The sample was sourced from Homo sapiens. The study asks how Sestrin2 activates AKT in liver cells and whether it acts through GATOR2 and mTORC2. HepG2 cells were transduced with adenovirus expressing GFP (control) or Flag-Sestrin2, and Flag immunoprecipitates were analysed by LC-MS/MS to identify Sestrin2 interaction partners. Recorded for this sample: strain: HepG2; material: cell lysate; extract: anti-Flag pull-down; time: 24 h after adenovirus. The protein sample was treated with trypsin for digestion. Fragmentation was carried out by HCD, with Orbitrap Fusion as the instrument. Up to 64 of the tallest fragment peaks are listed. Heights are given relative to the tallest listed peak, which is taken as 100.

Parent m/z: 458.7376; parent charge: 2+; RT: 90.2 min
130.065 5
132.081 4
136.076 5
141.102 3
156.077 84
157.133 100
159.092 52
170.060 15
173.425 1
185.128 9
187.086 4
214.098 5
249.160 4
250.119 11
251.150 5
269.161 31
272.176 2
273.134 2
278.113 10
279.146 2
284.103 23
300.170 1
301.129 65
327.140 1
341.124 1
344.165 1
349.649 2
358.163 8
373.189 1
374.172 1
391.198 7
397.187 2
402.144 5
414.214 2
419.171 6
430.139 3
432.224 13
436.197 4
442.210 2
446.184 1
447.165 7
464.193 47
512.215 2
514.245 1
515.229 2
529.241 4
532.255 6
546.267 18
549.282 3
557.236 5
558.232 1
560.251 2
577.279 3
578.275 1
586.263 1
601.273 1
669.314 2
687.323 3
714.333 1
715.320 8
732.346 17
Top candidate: AIWNYIH
ID confidence: almost certain
Lower-ranked matches: none in contention
Modifications: none | Elemental formula: C45H61N11O10 | Share of listed intensity explained: 79% | Cleavages seen: 5 of 6 | Termini: one end was not made by the enzyme
Assigned peaks: 156.077 -> y1 +H, 269.161 -> y2 +I, 432.224 -> y3 +Y, 546.267 -> y4 +N, 732.346 -> y5 +W, 185.128 -> b2 +AI, 251.150 -> y2-H2O, 414.214 -> y3-H2O, 529.241 -> y4-NH3, 715.320 -> y5-NH3, 358.163 -> y5-NH3²⁺, 157.133 -> a2, 250.119 -> int. NY-CO, 272.176 -> int. IW-CO, 273.134 -> int. WN-CO, 278.113 -> int. NY, 300.170 -> int. IW, 301.129 -> int. WN, 391.198 -> int. NYI, 464.193 -> int. WNY, 577.279 -> int. IWNY, 136.076 -> imm(Y), 159.092 -> imm(W)